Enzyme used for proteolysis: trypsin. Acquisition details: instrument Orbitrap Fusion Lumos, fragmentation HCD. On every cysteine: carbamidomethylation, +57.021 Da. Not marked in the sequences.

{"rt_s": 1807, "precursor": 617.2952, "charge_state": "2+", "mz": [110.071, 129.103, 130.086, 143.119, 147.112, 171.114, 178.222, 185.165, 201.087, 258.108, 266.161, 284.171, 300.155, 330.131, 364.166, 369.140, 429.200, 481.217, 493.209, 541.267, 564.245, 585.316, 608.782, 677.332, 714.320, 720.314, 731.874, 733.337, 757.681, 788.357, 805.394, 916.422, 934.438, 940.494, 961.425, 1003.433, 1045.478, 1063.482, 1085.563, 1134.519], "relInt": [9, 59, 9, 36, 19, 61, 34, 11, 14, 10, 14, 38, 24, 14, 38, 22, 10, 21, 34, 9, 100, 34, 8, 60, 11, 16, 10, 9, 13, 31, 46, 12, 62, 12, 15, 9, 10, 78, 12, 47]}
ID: VAEEQLAECGK
Estimated confidence: 99%
Modifications: only the fixed ones
Formula: C50H84N14O20S
Calculated mass: 1232.5707 Da
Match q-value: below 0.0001
Ion assignments: {"y1": 147.112, "y3": 364.166, "y4": 493.209, "y5": 564.245, "y6": 677.332, "y7": 805.394, "y8": 934.438, "y9": 1063.482, "y10": 1134.519, "b2": 171.114, "b3": 300.155, "b4": 429.200, "y1-H2O": 129.103, "y1-NH3": 130.086, "y7-NH3": 788.357, "y8-H2O": 916.422, "y9-H2O": 1045.478, "a2": 143.119, "precursor-NH3^2+": 608.782, "AE internal": 201.087, "EQ internal": 258.108, "AEE internal": 330.131}